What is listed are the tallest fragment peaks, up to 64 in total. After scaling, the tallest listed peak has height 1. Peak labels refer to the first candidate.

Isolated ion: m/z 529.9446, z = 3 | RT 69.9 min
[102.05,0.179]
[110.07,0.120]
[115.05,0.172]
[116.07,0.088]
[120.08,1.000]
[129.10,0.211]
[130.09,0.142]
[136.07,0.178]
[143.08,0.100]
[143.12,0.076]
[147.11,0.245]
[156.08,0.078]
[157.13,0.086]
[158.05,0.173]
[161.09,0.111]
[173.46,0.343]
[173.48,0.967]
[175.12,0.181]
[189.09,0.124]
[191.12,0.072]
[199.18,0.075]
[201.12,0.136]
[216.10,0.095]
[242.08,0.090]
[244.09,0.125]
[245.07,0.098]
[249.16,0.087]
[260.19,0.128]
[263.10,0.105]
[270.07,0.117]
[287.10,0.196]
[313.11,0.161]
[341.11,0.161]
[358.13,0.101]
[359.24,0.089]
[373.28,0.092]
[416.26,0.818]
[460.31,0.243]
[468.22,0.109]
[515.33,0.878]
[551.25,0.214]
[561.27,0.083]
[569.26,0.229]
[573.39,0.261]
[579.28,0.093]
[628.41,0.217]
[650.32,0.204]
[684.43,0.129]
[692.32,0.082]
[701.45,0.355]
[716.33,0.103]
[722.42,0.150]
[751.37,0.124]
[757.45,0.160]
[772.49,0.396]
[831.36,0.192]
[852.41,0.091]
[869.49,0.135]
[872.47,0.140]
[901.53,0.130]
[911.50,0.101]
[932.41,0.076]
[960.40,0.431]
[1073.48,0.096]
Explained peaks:
- imm(E), 102.05
- imm(H), 110.07
- imm(F), 120.08
- y1, 175.12
- y3, 359.24
- y4, 416.26
- b5, 468.22
- y5, 515.33
- b6-H2O, 551.25
- b6, 569.26
- y6, 628.41
- b7, 716.33
- y7, 757.45
- b8, 831.36
- y8, 872.47
- a9, 932.41
- b9, 960.40
- b10, 1073.48
Best hit: HSGSVTFDEIVGIAR
Probability: 99%
Not ruled out: n/a
Molecular formula: C69H110N20O23 | Calculated mass: 1586.8053 Da | Precursor mass error: +4.2 ppm | Share of listed intensity explained: 41% | Backbone bonds with an ion: 9 of 14 | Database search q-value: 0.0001 | Observed mass: 1586.812 Da

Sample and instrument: This one is from Labeo rohita. Recorded for this sample: material: intestine tissue; treatment: vehicle (PBS injection); time: 48 hours post infection. Digestion was done with trypsin. Run on Orbitrap Fusion, fragmented with HCD.